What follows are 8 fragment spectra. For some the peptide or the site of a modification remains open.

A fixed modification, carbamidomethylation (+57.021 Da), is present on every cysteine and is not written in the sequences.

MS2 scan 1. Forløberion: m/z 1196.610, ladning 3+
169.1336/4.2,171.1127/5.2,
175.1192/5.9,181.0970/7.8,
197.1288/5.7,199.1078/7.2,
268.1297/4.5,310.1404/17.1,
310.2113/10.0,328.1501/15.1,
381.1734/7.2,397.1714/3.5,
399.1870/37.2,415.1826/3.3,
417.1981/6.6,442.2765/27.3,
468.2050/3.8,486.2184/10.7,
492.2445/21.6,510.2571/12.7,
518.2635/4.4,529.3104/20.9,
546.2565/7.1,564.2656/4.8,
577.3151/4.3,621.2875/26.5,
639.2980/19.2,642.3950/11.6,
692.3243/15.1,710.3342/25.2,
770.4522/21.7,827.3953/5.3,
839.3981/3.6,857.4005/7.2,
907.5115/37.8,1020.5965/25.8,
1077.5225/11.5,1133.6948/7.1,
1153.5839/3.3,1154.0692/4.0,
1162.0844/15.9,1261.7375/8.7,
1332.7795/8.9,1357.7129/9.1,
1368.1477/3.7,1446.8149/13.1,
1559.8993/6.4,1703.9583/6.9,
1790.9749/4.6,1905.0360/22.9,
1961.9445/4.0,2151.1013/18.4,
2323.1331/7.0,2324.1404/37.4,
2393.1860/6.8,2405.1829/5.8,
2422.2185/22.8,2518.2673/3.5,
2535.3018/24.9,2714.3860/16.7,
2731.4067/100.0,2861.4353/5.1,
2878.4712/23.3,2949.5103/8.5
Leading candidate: [-17.0265]-QLSPTEAFPVLVGDMDNSGSLNAQIIHQLSPGLR
Certainty: secure
Ions assigned:
- 175.1192: y1
- 442.2765: y4
- 529.3104: y5
- 642.3950: y6
- 770.4522: y7
- 907.5115: y8
- 1020.5965: y9
- 1133.6948: y10
- 1261.7375: y11
- 1332.7795: y12
- 1446.8149: y13
- 1559.8993: y14
- 1703.9583: y16
- 1790.9749: y17
- 1905.0360: y18
- 2151.1013: y20
- 2323.1331: y22
- 1162.0844: y22²⁺
- 2422.2185: y23
- 2535.3018: y24
- 2731.4067: y26
- 2878.4712: y27
- 2949.5103: y28
- 510.2571: b5
- 639.2980: b6
- 710.3342: b7
- 857.4005: b8
- 2405.1829: y23-NH3
- 2518.2673: y24-NH3
- 2714.3860: y26-NH3
- 1357.7129: y26-NH3²⁺
- 2861.4353: y27-NH3
- 492.2445: b5-H2O
- 621.2875: b6-H2O
- 692.3243: b7-H2O
- 839.3981: b8-H2O
- 197.1288: a2
- 171.1127: int(GL)
- 181.0970: int(PT-H2O)
- 199.1078: int(PT)
- 310.1404: int(PTE-H2O)
- 310.2113: int(PVL)
- 328.1501: int(PTE)
- 399.1870: int(PTEA)
- 415.1826: int(SPTE)
- 546.2565: int(PTEAF)

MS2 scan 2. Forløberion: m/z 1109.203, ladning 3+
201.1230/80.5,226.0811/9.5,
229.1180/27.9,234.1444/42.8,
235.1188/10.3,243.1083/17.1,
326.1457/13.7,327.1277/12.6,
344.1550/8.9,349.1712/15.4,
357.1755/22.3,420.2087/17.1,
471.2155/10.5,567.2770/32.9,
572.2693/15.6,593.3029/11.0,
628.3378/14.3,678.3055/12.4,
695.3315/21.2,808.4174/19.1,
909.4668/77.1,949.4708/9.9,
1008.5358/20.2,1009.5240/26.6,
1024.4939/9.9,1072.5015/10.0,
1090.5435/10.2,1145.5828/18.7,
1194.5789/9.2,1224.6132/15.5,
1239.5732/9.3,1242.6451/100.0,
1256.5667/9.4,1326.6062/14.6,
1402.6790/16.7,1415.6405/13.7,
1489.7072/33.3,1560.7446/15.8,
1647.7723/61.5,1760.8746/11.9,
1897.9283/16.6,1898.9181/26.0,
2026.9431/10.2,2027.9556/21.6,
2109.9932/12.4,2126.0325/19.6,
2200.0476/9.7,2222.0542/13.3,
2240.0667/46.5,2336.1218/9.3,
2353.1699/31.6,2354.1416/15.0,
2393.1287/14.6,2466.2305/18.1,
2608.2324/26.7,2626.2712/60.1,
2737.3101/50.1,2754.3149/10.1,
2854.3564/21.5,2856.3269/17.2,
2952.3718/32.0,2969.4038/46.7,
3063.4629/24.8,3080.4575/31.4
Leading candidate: DIQNTQCLLNVEHLSASCPHVTLQFADSK
Certainty: secure
Ions assigned:
- 234.1444: y2
- 349.1712: y3
- 420.2087: y4
- 567.2770: y5
- 695.3315: y6
- 808.4174: y7
- 909.4668: y8
- 1008.5358: y9
- 1145.5828: y10
- 1242.6451: y11
- 1402.6790: y12
- 1489.7072: y13
- 1560.7446: y14
- 1647.7723: y15
- 1760.8746: y16
- 1897.9283: y17
- 949.4708: y17²⁺
- 2026.9431: y18
- 2126.0325: y19
- 2240.0667: y20
- 2353.1699: y21
- 2466.2305: y22
- 2626.2712: y23
- 2754.3149: y24
- 2969.4038: y26
- 229.1180: b2
- 357.1755: b3
- 471.2155: b4
- 572.2693: b5
- 678.3055: y6-NH3
- 2222.0542: y20-H2O
- 2336.1218: y21-NH3
- 2608.2324: y23-H2O
- 2737.3101: y24-NH3
- 2952.3718: y26-NH3
- 3080.4575: y27-NH3
- 201.1230: a2
- 235.1188: int(PH)
- 243.1083: int(QN)
- 326.1457: int(QNT-H2O)
- 344.1550: int(QNT)
- 1898.9181: y17 M+1
- 2027.9556: y18 M+1

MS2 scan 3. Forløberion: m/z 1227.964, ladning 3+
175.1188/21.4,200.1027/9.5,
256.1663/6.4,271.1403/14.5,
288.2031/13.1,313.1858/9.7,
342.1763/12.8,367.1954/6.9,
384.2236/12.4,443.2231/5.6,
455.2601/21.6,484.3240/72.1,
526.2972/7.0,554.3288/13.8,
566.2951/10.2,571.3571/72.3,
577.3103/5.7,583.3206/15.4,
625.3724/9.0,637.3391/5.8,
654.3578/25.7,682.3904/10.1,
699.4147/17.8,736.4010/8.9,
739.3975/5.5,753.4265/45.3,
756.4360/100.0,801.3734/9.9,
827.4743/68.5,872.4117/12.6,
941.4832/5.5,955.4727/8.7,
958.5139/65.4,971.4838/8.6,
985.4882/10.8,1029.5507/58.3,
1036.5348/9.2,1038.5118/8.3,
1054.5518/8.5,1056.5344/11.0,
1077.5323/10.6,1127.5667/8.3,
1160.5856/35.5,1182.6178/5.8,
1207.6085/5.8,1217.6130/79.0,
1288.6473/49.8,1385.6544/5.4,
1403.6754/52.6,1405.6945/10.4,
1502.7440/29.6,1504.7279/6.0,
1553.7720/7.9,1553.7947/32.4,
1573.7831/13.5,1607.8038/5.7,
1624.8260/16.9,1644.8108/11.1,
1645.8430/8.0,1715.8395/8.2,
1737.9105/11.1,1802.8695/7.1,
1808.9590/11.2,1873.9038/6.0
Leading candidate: AQAALQAVNSVQSGNLALAASAAAVDAGMAMAGQSPVLR isolated at M+1
Certainty: probable
Ions assigned:
- 175.1188: y1
- 288.2031: y2
- 484.3240: y4
- 571.3571: y5
- 699.4147: y6
- 756.4360: y7
- 827.4743: y8
- 958.5139: y9
- 1029.5507: y10
- 1160.5856: y11
- 1217.6130: y12
- 1288.6473: y13
- 1403.6754: y14
- 1502.7440: y15
- 1573.7831: y16
- 1644.8108: y17
- 200.1027: b2
- 271.1403: b3
- 342.1763: b4
- 455.2601: b5
- 583.3206: b6
- 654.3578: b7
- 753.4265: b8
- 554.3288: y5-NH3
- 682.3904: y6-NH3
- 941.4832: y9-NH3
- 1385.6544: y14-H2O
- 1056.5344: y23-NH3²⁺
- 566.2951: b6-NH3
- 736.4010: b8-NH3
- 1036.5348: b11-NH3
- 256.1663: int(AAL)
- 313.1858: int(ALQ)
- 384.2236: int(QAAL)

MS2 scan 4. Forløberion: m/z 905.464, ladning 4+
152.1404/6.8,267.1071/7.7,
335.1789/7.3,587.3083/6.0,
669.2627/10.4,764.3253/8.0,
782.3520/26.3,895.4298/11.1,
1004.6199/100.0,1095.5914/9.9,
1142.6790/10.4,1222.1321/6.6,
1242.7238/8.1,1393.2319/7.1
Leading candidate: EHAMEALLNTSTMEQATEYLLTHPPPIIGGVVR
Certainty: uncertain
Ions assigned:
- 1004.6199: y10
- 1242.7238: y12
- 1095.5914: y20²⁺
- 267.1071: b2
- 669.2627: b6
- 782.3520: b7
- 895.4298: b8

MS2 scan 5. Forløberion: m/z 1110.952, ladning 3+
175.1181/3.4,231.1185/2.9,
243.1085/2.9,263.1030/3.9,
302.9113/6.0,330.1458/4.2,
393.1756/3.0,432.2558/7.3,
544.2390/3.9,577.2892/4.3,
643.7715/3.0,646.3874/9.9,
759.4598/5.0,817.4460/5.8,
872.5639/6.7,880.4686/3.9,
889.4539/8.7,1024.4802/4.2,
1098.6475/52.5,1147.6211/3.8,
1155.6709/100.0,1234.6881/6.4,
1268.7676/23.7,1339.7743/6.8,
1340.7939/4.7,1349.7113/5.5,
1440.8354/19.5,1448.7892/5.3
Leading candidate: ALGSGFPHLQLLDVSGNALTALGPELLTLSGLR
Certainty: probable
Ions assigned:
- 175.1181: y1
- 432.2558: y4
- 646.3874: y6
- 759.4598: y7
- 872.5639: y8
- 1098.6475: y10
- 1155.6709: y11
- 1268.7676: y12
- 1339.7743: y13
- 1440.8354: y14
- 880.4686: b9
- 1234.6881: b12
- 1349.7113: b13
- 1448.7892: b14
- 889.4539: b18²⁺
- 243.1085: int(GNA)

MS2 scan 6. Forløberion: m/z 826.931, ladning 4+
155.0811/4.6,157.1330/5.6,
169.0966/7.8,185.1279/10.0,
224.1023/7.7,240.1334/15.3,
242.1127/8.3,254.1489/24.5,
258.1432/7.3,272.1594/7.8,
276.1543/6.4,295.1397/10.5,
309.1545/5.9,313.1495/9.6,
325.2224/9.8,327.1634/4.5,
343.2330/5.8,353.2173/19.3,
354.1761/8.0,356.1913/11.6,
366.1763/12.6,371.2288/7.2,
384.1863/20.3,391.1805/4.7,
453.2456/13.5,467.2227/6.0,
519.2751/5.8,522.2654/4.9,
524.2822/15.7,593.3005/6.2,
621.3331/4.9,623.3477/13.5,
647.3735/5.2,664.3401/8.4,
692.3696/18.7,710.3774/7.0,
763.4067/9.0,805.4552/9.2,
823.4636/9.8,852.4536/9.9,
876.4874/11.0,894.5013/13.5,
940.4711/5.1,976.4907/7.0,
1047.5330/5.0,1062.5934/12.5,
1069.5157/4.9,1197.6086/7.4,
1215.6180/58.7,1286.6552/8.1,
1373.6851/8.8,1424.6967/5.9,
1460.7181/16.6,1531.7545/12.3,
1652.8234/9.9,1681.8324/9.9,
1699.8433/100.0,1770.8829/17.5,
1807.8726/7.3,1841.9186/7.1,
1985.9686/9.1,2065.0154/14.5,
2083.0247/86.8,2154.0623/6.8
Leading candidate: LASVPAGGAVAVSAAPGSAAPAASSAPAAAEEKKDEK
Certainty: secure
Ions assigned:
- 276.1543: y2
- 391.1805: y3
- 519.2751: y4
- 647.3735: y5
- 976.4907: y8
- 1047.5330: y9
- 1215.6180: y11
- 1286.6552: y12
- 1373.6851: y13
- 1460.7181: y14
- 1531.7545: y15
- 1699.8433: y17
- 1770.8829: y18
- 1841.9186: y19
- 1985.9686: y21
- 2083.0247: y22
- 2154.0623: y23
- 185.1279: b2
- 272.1594: b3
- 371.2288: b4
- 823.4636: b10
- 894.5013: b11
- 258.1432: y2-H2O
- 1197.6086: y11-H2O
- 1681.8324: y17-H2O
- 2065.0154: y22-H2O
- 254.1489: b3-H2O
- 353.2173: b4-H2O
- 805.4552: b10-H2O
- 876.4874: b11-H2O
- 1062.5934: b13-H2O
- 157.1330: a2
- 343.2330: a4
- 155.0811: int(PG)
- 169.0966: int(PA)
- 224.1023: int(PGS-H2O)
- 240.1334: int(AAP)
- 242.1127: int(PGS)
- 313.1495: int(APGS)
- 327.1634: int(SAAP)
- 354.1761: int(PAGGA)
- 384.1863: int(PGSAA)
- 453.2456: int(PAGGAV)

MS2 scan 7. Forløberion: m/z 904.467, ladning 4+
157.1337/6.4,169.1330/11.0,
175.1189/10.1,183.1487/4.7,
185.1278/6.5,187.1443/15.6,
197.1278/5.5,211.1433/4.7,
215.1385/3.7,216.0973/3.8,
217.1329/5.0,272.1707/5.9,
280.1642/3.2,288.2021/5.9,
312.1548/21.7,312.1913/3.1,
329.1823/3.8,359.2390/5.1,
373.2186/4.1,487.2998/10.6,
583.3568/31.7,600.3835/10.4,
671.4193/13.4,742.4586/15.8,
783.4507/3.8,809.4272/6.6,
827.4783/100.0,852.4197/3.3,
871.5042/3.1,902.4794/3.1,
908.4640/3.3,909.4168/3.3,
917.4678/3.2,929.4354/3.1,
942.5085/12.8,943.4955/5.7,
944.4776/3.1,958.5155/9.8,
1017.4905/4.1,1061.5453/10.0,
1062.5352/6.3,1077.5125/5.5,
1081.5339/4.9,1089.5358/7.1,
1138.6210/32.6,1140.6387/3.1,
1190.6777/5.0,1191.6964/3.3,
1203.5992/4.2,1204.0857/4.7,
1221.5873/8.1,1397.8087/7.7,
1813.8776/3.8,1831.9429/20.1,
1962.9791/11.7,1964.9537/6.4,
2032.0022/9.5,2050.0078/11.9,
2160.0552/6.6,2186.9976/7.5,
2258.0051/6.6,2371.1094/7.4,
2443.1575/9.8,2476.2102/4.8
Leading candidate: TLNVNSLLHVVGHGDFQMSQIDAPVDPFPLTPR
Certainty: probable
Ions assigned:
- 175.1189: y1
- 272.1707: y2
- 373.2186: y3
- 583.3568: y5
- 827.4783: y7
- 942.5085: y8
- 1138.6210: y10
- 215.1385: b2
- 329.1823: b3
- 1190.6777: b11
- 1831.9429: b17
- 1962.9791: b18
- 2050.0078: b19
- 1089.5358: b20²⁺
- 1203.5992: b22²⁺
- 1081.5339: b30³⁺
- 1204.0857: y22-H2O²⁺
- 197.1278: b2-H2O
- 312.1548: b3-NH3
- 2032.0022: b19-H2O
- 2160.0552: b20-H2O
- 187.1443: a2
- 183.1487: int(PL-CO)
- 211.1433: int(PL)
- 216.0973: int(SQ)
- 312.1913: int(PLT)

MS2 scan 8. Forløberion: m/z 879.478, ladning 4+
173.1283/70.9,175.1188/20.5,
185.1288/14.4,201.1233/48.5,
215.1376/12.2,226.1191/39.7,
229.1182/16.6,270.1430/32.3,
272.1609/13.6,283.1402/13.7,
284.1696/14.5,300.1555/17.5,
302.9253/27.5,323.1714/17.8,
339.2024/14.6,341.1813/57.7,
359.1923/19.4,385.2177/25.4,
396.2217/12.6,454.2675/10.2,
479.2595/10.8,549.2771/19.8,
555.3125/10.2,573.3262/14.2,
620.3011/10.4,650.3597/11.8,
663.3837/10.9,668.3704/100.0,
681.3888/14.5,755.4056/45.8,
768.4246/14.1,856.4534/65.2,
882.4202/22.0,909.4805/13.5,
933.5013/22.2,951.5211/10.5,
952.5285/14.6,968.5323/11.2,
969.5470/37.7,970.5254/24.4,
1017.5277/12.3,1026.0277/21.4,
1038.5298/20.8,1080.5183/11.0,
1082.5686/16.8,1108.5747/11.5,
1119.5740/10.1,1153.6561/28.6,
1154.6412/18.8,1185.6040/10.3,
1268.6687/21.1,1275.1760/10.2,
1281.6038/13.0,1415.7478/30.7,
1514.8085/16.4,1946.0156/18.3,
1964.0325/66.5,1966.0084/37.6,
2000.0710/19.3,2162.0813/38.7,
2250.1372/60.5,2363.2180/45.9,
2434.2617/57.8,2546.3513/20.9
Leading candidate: SLSALTGPQLLALAQSPAGSHVFDAILTSPSVTHK
Certainty: secure
Ions assigned:
- 284.1696: y2
- 385.2177: y3
- 668.3704: y6
- 755.4056: y7
- 856.4534: y8
- 969.5470: y9
- 1153.6561: y11
- 1268.6687: y12
- 1415.7478: y13
- 1514.8085: y14
- 1964.0325: y19
- 1026.0277: y20²⁺
- 2250.1372: y22
- 2363.2180: y23
- 2434.2617: y24
- 201.1233: b2
- 359.1923: b4
- 573.3262: b6
- 968.5323: b10
- 2546.3513: b26
- 650.3597: y6-H2O
- 1946.0156: y19-H2O
- 1017.5277: y20-NH3²⁺
- 2162.0813: y21-NH3
- 270.1430: b3-H2O
- 341.1813: b4-H2O
- 454.2675: b5-H2O
- 555.3125: b6-H2O
- 951.5211: b10-NH3
- 173.1283: a2
- 185.1288: int(AL)
- 215.1376: int(LT)
- 226.1191: int(PQ)
- 272.1609: int(LSA)
- 283.1402: int(GPQ)
- 300.1555: int(DAI)
- 339.2024: int(PQL)
- 396.2217: int(GPQL)
- 549.2771: int(PAGSHV)

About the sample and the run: This sample is of Cricetulus griseus origin. The proteins had been digested by trypsin. Which instrument? Q Exactive HF. Multiply charged fragments may be listed at their singly charged m/z, since the data were charge-deconvoluted.